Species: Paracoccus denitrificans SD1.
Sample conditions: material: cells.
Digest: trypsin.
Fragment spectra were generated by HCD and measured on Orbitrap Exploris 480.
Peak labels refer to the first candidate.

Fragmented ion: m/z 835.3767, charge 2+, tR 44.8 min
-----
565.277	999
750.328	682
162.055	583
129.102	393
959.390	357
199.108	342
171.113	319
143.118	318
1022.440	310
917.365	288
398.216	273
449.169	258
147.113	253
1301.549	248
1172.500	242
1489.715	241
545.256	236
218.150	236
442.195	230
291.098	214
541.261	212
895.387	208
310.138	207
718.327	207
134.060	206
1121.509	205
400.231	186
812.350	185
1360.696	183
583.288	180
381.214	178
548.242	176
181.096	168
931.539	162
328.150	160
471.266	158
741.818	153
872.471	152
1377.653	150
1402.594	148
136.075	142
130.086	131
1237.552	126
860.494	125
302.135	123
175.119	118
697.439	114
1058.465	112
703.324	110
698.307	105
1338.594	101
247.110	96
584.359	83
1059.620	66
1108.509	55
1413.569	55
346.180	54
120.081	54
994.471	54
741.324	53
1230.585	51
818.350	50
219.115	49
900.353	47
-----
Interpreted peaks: {"565.277": "y4-H2O", "750.328": "y12 2+", "129.102": "y1-H2O", "959.390": "y7", "171.113": "b2", "143.118": "a2", "147.113": "y1", "1301.549": "y10", "1172.500": "y9", "218.150": "y2", "442.195": "int PTEN", "541.261": "int PTENV", "310.138": "int PTE-H2O", "718.327": "y12-CH4SO 2+", "812.350": "y6", "583.288": "y4", "381.214": "y3", "328.150": "int PTE", "741.818": "y12-NH3 2+", "1402.594": "y11", "136.075": "imm Y", "130.086": "y1-NH3", "1237.552": "y10-CH4SO", "1058.465": "y8", "698.307": "y5", "1338.594": "y11-CH4SO", "1108.509": "y9-CH4SO", "741.324": "y12-H2O 2+"}
Best candidate: GLPTENVM(+15.99)NDW(+15.99)YAK
Estimated confidence: probable
Elemental formula: C73H108N18O25S
Calculated mass: 1668.7454 Da
Observed mass: 1668.739 Da